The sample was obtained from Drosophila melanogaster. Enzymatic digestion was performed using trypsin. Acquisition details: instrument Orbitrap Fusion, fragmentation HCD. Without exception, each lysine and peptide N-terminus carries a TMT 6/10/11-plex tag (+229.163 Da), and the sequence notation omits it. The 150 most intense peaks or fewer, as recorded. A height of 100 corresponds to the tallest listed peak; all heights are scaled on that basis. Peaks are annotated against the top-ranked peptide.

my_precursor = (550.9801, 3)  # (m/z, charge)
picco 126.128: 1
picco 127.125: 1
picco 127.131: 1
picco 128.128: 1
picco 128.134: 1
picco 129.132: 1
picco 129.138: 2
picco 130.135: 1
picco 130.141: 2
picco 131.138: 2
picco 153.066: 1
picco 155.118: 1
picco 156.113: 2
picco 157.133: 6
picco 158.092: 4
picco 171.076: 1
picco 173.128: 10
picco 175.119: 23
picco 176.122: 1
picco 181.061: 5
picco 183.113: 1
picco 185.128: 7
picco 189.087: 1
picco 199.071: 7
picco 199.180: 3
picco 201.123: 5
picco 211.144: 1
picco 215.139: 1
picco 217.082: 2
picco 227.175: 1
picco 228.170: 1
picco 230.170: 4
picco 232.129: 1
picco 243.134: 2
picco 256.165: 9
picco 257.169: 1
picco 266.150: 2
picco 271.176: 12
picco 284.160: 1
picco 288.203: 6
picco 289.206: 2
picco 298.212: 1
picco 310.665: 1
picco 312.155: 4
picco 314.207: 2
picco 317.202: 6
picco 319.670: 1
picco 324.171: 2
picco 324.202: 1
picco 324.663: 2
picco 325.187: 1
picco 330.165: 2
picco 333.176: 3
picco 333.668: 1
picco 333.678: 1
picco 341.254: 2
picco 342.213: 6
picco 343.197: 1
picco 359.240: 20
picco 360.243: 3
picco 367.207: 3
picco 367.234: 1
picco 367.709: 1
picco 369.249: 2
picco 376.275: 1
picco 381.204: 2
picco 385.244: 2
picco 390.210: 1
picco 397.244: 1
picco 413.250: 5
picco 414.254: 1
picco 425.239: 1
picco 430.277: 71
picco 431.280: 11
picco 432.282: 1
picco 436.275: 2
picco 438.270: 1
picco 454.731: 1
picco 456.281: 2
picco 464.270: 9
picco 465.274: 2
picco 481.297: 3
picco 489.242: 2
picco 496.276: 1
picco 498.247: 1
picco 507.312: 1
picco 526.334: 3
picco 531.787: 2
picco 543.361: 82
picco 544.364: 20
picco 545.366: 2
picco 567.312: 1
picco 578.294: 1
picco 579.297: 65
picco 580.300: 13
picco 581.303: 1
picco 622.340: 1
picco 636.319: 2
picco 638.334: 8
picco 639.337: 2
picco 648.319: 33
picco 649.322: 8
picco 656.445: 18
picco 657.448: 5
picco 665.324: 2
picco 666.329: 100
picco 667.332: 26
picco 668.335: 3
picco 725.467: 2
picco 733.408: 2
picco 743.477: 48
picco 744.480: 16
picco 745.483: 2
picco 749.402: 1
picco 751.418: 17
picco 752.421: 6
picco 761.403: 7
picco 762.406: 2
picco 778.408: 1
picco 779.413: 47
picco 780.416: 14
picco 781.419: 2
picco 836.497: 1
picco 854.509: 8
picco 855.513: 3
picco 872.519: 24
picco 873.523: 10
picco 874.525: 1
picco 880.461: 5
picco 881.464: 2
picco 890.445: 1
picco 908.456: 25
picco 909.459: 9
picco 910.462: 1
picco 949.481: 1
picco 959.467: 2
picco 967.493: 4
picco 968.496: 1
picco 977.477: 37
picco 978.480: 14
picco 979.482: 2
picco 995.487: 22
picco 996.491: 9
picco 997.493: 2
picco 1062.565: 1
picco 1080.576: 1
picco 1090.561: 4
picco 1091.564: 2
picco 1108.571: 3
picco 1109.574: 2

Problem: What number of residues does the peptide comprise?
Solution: 13 residues long.

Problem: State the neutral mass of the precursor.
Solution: The expression (m/z − 1.00728) × 3 evaluates to 1649.918 Da.

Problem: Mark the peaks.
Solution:
mz,ion
175.119,y1
288.203,y2
359.240,y3
430.277,y4
543.361,y5
656.445,y6
743.477,y7
872.519,y8
317.202,b1
464.270,b2
579.297,b3
666.329,b4
779.413,b5
908.456,b6
995.487,b7
1108.571,b8
158.092,y1-NH3
271.176,y2-NH3
342.213,y3-NH3
413.250,y4-NH3
526.334,y5-NH3
725.467,y7-H2O
854.509,y8-H2O
648.319,b4-H2O
761.403,b5-H2O
890.445,b6-H2O
977.477,b7-H2O
1090.561,b8-H2O
436.275,a2
638.334,a4
751.418,a5
880.461,a6
967.493,a7
1080.576,a8
157.133,internal IA-CO
173.128,internal SL-CO
183.113,internal SL-H2O
185.128,internal IA
189.087,internal ES-CO
199.071,internal ES-H2O
199.180,internal LI-CO
201.123,internal SL
215.139,internal LE-CO
217.082,internal ES
227.175,internal LI
243.134,internal LE
256.165,internal IAA
298.212,internal LIA
312.155,internal SLE-H2O
314.207,internal SLI
330.165,internal SLE
369.249,internal LIAA
385.244,internal SLIA
230.170,intact tag
126.128,tag reporter
127.125,tag reporter
127.131,tag reporter
128.128,tag reporter
128.134,tag reporter
129.132,tag reporter
129.138,tag reporter
130.135,tag reporter
130.141,tag reporter
131.138,tag reporter
176.122,y1 iso1
257.169,internal IAA iso1
289.206,y2 iso1
360.243,y3 iso1
414.254,y4-NH3 iso1
431.280,y4 iso1
432.282,y4 iso2
465.274,b2 iso1
544.364,y5 iso1
545.366,y5 iso2
580.300,b3 iso1
581.303,b3 iso2
639.337,a4 iso1
649.322,b4-H2O iso1
657.448,y6 iso1
667.332,b4 iso1
668.335,b4 iso2
744.480,y7 iso1
745.483,y7 iso2
752.421,a5 iso1
762.406,b5-H2O iso1
780.416,b5 iso1
781.419,b5 iso2
855.513,y8-H2O iso1
873.523,y8 iso1
874.525,y8 iso2
881.464,a6 iso1
909.459,b6 iso1
910.462,b6 iso2
968.496,a7 iso1
978.480,b7-H2O iso1
979.482,b7-H2O iso2
996.491,b7 iso1
997.493,b7 iso2
1091.564,b8-H2O iso1
1109.574,b8 iso1

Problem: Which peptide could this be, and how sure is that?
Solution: SFDSLESLIAAIR, almost certain

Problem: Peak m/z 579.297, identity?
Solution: Assignment for m/z 579.297: b3, i.e. the first 3 residues (SFD), charge 1+.

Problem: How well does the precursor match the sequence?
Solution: Since the calculated m/z is 550.9803, the error works out to -0.4 ppm.

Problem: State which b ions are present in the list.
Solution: b1, b2, b3, b4, b5, b6, b7 and b8.